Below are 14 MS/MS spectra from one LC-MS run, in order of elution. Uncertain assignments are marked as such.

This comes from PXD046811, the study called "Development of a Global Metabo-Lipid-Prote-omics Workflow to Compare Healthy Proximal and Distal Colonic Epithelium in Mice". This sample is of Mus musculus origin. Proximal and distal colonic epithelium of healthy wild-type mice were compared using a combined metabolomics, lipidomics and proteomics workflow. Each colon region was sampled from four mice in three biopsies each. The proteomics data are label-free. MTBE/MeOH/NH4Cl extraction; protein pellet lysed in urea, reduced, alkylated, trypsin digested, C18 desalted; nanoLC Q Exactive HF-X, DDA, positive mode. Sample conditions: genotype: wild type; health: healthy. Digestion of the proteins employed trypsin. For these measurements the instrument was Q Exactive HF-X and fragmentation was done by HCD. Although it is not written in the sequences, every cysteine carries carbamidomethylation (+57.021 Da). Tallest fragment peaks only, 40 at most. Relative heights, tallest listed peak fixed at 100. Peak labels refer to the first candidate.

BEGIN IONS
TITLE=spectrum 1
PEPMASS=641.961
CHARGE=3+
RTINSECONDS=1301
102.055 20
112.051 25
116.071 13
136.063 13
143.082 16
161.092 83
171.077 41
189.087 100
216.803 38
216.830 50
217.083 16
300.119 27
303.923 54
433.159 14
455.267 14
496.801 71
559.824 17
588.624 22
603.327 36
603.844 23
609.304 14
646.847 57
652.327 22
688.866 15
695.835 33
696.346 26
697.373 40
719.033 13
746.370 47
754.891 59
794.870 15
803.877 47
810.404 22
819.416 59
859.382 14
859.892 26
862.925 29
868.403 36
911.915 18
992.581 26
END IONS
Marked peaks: y5 (455.267) | y10 (992.581) | y10++ (496.801) | y13++ (652.327) | y14++ (695.835) | y15++ (746.370) | y16++ (803.877) | y17++ (868.403) | y18++ (911.915) | b2 (189.087) | b4 (433.159) | y12-H3PO4++ (559.824) | y13-H3PO4++ (603.327) | y14-H3PO4++ (646.847) | y15-H3PO4++ (697.373) | y16-H3PO4++ (754.891) | y16-H2O++ (794.870) | y17-H3PO4++ (819.416) | y17-H2O++ (859.382) | y17-NH3++ (859.892) | y18-H3PO4++ (862.925) | b2-H2O (171.077) | b3-H2O (300.119) | a2 (161.092) | prec-H3PO4+++ (609.304) | SE internal (217.083) | immonium E (102.055)
First choice: TSEDTSSGS(+79.97)PPKKSPGGPK
Confidence: good
Modifications: phosphorylation on S9
Formula: C76H127N22O34P
Precursor neutral mass: 1922.861 Da

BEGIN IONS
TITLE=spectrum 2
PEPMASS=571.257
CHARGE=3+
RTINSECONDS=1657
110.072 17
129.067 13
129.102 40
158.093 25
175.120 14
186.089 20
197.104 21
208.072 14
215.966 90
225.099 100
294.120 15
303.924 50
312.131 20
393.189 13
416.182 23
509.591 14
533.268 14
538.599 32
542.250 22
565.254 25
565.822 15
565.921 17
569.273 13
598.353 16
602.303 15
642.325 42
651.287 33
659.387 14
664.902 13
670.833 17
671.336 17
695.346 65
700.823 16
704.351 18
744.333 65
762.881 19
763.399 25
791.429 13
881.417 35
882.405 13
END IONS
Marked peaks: y1 (175.120) | y5 (569.273) | y8 (881.417) | y11++ (651.287) | y12++ (700.823) | y13++ (744.333) | y14+++ (542.250) | b2 (225.099) | b3 (312.131) | b7++ (416.182) | y1-NH3 (158.093) | y11-H3PO4++ (602.303) | y13-H3PO4++ (695.346) | b3-H2O (294.120) | b4-H2O (393.189) | a2 (197.104) | prec-H3PO4+++ (538.599) | prec-H2O+++ (565.254) | QG internal (186.089) | immonium H (110.072)
First choice: SHSVPRS(+79.97)PSQGSYSR
Confidence: good
Modifications: phosphorylation on S7
Formula: C67H107N24O27P
Precursor neutral mass: 1710.749 Da

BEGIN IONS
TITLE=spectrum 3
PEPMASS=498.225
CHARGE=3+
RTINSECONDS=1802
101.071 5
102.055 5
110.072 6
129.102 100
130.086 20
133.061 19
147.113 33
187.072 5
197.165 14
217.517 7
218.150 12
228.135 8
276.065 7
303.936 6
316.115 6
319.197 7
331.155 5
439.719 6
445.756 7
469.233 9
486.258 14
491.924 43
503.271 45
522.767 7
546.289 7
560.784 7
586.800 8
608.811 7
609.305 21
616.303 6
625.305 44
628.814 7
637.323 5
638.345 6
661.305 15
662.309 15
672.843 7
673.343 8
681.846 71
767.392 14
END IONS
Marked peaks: y1 (147.113) | y6 (546.289) | y12++ (609.305) | b2 (276.065) | y1-H2O (129.102) | y1-NH3 (130.086) | immonium E (102.055)
First choice: DCGEELKN(+0.98)GPSASK
Confidence: good
Modifications: deamidation on N8
Formula: C59H97N17O26S
Precursor neutral mass: 1491.653 Da

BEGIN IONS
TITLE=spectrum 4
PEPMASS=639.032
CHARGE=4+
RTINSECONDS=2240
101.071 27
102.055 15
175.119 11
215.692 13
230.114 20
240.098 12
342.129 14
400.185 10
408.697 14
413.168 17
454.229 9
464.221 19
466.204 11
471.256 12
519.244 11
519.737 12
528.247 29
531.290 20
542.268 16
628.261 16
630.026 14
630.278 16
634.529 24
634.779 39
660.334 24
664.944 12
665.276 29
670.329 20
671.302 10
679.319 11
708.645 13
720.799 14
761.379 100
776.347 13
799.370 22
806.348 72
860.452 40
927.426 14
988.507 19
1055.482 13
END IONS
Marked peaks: y1 (175.119) | y4 (464.221) | y6 (679.319) | y7++ (408.697) | y8++ (466.204) | y12++ (720.799) | y16+++ (628.261) | y18+++ (708.645) | b2 (230.114) | y7-NH3++ (400.185) | b3-NH3 (342.129) | b4-NH3 (413.168) | a1 (101.071) | prec-H2O++++ (634.529) | prec-NH3++++ (634.779) | immonium E (102.055)
First choice: QTEALQN(+0.98)QAQHQEDDHSQMGTR
Confidence: tentative
Runners-up: QTEALQNQAQHQEDDHSQMGTR via the M+1 peak, speculative; QTEALQ(+0.98)NQAQHQEDDHSQMGTR, speculative; QTEALQNQ(+0.98)AQHQEDDHSQMGTR, speculative
Precursor neutral mass: 2552.099 Da

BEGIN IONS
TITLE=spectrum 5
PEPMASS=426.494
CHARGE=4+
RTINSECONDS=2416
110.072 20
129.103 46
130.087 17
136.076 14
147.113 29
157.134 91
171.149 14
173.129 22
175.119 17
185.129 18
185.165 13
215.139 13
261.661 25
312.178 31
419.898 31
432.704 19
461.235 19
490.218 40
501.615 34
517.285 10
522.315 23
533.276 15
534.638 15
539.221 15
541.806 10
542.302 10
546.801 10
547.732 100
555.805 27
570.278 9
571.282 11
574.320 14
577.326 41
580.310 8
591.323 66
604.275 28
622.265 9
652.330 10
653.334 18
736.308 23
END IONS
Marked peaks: y1 (175.119) | y2 (312.178) | y4 (522.315) | y4++ (261.661) | y13+++ (501.615) | y14+++ (534.638) | b10++ (555.805) | b11++ (591.323) | b10-H2O++ (546.801) | a2 (173.129) | immonium H (110.072)
First choice: TVTQRPRPSSAPLHR
Confidence: good
Modifications: none
Formula: C72H123N27O21
Precursor neutral mass: 1701.947 Da

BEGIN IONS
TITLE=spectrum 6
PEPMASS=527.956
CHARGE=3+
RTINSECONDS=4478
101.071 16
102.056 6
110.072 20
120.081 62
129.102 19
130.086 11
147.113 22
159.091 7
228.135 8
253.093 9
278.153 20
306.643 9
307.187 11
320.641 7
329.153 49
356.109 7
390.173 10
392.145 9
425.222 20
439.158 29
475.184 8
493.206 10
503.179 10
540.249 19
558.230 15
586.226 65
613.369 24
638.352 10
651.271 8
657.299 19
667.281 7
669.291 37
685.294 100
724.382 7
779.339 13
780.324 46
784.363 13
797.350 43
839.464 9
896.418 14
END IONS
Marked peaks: y5 (613.369) | y5++ (307.187) | y7 (839.464) | b6-H2O (724.382) | a1 (102.056) | immonium W (159.091)
First choice: ENIWKAPEPVEIR via the M+1 peak
Confidence: speculative
Precursor neutral mass: 1580.846 Da (M+1 peak)

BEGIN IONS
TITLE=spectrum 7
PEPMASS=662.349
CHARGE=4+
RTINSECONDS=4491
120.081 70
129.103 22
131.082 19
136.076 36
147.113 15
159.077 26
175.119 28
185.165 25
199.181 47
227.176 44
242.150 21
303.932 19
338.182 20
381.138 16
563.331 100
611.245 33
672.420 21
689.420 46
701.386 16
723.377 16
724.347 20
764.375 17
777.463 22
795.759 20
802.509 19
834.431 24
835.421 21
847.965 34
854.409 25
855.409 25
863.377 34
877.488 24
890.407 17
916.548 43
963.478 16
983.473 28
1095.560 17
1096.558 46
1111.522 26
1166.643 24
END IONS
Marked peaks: y1 (147.113) | y6 (689.420) | y7 (802.509) | b6 (672.420) | y1-H2O (129.103) | immonium F (120.081)
First choice: LFILQGPEEDREAESELTVTQLK via the M+1 peak
Confidence: tentative
Precursor neutral mass: 2645.367 Da (M+1 peak)

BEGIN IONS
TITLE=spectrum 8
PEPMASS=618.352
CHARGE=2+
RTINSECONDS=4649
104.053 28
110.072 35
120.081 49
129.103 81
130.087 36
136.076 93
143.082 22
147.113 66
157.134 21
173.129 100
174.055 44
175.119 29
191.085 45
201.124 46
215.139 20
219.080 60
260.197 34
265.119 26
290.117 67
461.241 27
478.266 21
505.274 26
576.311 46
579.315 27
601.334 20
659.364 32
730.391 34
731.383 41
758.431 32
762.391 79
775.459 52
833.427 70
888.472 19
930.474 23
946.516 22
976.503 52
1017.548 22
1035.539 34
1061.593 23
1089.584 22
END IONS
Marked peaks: y1 (147.113) | y2 (260.197) | y3 (478.266) | b6 (659.364) | b7 (758.431) | b8 (976.503) | b9 (1089.584) | y1-H2O (129.103) | y1-NH3 (130.087) | y3-NH3 (461.241) | a9 (1061.593) | immonium F (120.081)
First choice: GRLGFQVW(+31.99)LK
Confidence: tentative
Precursor neutral mass: 1234.689 Da

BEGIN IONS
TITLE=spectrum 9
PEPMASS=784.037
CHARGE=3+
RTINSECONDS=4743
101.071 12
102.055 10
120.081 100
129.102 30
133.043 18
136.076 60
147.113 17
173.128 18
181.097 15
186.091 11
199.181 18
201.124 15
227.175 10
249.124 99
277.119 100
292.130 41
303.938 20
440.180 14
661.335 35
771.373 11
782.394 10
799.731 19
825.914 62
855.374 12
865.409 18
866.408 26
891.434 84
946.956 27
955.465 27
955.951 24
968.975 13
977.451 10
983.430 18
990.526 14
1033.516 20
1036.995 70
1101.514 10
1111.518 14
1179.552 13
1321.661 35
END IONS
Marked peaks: y1 (147.113) | y7 (855.374) | y8 (983.430) | y9 (1111.518) | y11 (1321.661) | y11++ (661.335) | y13++ (782.394) | y14++ (825.914) | y15++ (891.434) | y16++ (955.465) | y17++ (1036.995) | y18++ (1101.514) | b2 (277.119) | b3 (440.180) | y1-H2O (129.102) | y16-NH3++ (946.956) | a2 (249.124) | SL-CO internal (173.128) | SL internal (201.124) | YQ internal (292.130) | immonium Q (101.071) | immonium E (102.055) | immonium F (120.081) | immonium C(cam) (133.043) | immonium Y (136.076)
First choice: FEYQMSLEPIKQTCCSSLK via the M+1 peak
Confidence: firm
Modifications: only the fixed ones
Formula: C101H161N25O33S3
Precursor neutral mass: 2349.089 Da (M+1 peak)

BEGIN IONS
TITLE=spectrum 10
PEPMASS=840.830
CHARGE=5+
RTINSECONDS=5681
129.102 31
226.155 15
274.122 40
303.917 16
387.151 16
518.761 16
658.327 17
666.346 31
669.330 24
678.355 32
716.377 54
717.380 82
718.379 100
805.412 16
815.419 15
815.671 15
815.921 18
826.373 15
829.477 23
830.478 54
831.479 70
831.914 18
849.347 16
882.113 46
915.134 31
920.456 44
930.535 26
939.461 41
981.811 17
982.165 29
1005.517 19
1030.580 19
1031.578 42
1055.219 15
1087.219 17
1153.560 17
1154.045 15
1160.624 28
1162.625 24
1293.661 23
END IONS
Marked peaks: y6 (678.355) | y11++ (658.327) | y16++ (920.456) | y23+++ (882.113) | y24+++ (915.134) | y27+++ (1005.517) | b2 (274.122) | b7 (826.373) | b8 (939.461) | b9++ (518.761) | b12-H2O++ (669.330) | PKPDDL internal (666.346)
First choice: ICPKPDDLPFATVVPLKTSYDPGEQIVYSCKPGYVSR via the M+3 peak
Confidence: good
Modifications: only the fixed ones
Formula: C190H294N46O57S2
Precursor neutral mass: 4199.114 Da (M+3 peak)

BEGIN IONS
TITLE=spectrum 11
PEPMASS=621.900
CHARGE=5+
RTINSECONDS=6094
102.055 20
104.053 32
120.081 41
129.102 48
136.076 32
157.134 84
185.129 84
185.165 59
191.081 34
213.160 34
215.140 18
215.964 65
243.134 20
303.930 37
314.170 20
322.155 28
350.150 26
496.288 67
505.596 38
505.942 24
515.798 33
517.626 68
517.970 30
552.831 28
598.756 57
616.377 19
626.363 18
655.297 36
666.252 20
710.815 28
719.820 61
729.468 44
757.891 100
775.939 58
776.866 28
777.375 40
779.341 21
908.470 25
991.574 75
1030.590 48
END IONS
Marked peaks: y5 (666.252) | y6 (779.341) | y9++ (598.756) | y10++ (655.297) | y11++ (719.820) | b7 (908.470) | y11-H2O++ (710.815) | immonium E (102.055) | immonium M (104.053) | immonium Y (136.076)
First choice: KYVMSWIKPGMTMIEICEKLEDCSR via the M+1 peak
Confidence: good
Modifications: only the fixed ones
Formula: C134H218N34O40S5
Precursor neutral mass: 3104.464 Da (M+1 peak)

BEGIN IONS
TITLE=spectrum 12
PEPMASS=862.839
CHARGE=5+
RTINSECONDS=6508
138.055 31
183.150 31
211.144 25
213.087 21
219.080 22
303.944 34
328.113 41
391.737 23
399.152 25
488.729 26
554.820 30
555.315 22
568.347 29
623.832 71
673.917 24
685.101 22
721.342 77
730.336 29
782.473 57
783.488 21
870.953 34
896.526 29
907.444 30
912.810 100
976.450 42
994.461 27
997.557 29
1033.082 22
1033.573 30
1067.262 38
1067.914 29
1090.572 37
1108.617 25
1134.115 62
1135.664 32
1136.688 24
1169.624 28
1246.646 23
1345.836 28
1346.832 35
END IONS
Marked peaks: y6 (782.473) | y6++ (391.737) | y10 (1108.617) | y10++ (554.820) | y16++ (896.526) | y18++ (1033.082) | y20++ (1134.115) | y21++ (1169.624) | y25+++ (912.810) | b2 (219.080) | b14++ (730.336) | b14-H2O++ (721.342) | PDD internal (328.113) | PDDA internal (399.152)
First choice: AM(+15.99)AALTDHPYASLTLPDDAASDCLFLRPGLPGATPFLLHR via the M+2 peak
Confidence: tentative
Precursor neutral mass: 4309.159 Da (M+2 peak)

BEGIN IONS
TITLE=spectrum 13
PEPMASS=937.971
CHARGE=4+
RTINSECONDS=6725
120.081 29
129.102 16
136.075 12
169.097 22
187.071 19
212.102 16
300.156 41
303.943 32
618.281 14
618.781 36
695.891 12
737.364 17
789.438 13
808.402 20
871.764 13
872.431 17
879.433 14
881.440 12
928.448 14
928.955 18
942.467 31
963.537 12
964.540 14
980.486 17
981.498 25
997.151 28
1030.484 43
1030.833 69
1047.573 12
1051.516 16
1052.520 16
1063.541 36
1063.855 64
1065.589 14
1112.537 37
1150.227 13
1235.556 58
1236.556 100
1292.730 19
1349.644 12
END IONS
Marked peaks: y8 (963.537) | y23+++ (871.764) | y25+++ (942.467) | y27+++ (1030.484) | y28+++ (1063.541) | y29+++ (1112.537) | y30+++ (1150.227) | b2 (187.071) | b3 (300.156) | y1-H2O (129.102) | immonium F (120.081) | immonium Y (136.075) | y8 13C (964.540)
First choice: EGILFVTYPDGRPTGDAFVLFACEEYAQNALRK via the M+1 peak
Confidence: fair
Precursor neutral mass: 3747.855 Da (M+1 peak)

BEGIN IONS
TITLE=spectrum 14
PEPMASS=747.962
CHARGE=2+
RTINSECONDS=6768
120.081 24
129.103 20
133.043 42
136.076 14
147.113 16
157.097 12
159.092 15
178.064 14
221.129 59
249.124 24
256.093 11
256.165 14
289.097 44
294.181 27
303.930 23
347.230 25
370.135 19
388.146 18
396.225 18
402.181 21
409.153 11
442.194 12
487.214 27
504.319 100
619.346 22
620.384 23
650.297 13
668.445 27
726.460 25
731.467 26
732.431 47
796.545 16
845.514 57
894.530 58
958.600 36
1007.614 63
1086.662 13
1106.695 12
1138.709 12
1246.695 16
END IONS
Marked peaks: y6 (668.445) | y7 (796.545) | y10 (1138.709) | y11++ (620.384) | b1 (157.097) | b2 (256.165) | b4-H2O (396.225) | a1 (129.103) | immonium W (159.092)
First choice: (+43.01)-LVTGWVKPIIIGR
Confidence: speculative
Precursor neutral mass: 1493.909 Da